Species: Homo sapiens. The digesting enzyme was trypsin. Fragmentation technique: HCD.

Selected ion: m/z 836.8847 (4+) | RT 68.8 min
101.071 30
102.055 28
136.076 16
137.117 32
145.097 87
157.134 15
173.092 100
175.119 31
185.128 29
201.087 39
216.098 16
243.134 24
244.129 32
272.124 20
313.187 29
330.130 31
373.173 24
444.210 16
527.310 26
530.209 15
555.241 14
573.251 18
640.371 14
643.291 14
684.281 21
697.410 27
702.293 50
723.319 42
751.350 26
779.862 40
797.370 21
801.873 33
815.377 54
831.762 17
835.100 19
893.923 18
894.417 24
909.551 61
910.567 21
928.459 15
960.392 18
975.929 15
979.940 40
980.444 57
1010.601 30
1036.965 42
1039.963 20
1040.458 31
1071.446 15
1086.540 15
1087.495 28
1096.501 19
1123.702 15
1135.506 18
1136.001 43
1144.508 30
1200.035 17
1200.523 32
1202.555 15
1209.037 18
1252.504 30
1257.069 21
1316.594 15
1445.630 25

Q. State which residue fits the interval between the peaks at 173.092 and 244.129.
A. The gap is 71.037, which matches alanine (A), residue mass 71.037.

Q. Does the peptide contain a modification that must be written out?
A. The answer is no.

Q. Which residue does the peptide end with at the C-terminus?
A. Arginine (R)

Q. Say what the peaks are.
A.
mz,ion
175.12,y1
527.31,y4
697.41,y6
1086.54,y9
1316.59,y11
1445.63,y12
723.32,y12++
779.86,y13++
893.92,y15++
979.94,y17++
1036.97,y18++
1087.50,y19++
1144.51,y20++
1209.04,y21++
173.09,b2
244.13,b3
373.17,b4
444.21,b5
573.25,b6
702.29,b7
815.38,b8
928.46,b9
1135.51,y20-H2O++
1136.00,y20-NH3++
1200.04,y21-H2O++
1200.52,y21-NH3++
1257.07,y22-NH3++
555.24,b6-H2O
684.28,b7-H2O
797.37,b8-H2O
145.10,a2
201.09,internal-AE
216.10,internal-NT
243.13,internal-EI
272.12,internal-AAE
330.13,internal-EAE
102.06,Imm-E
894.42,y15++ iso1
980.44,y17++ iso1

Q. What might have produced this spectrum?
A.
* TAAEAEEILENTNGDDLIEDDEMEGISHKR (prob. 99%)

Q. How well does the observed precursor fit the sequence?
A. The theoretical value, m/z 836.8822, yields a relative error of +3.0 ppm.

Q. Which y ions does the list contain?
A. y1, y4, y6, y9, y11, y12, y13, y15, y17, y18, y19, y20 and y21.

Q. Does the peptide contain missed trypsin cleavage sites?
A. Cleavage was missed after K29, for a total of 1.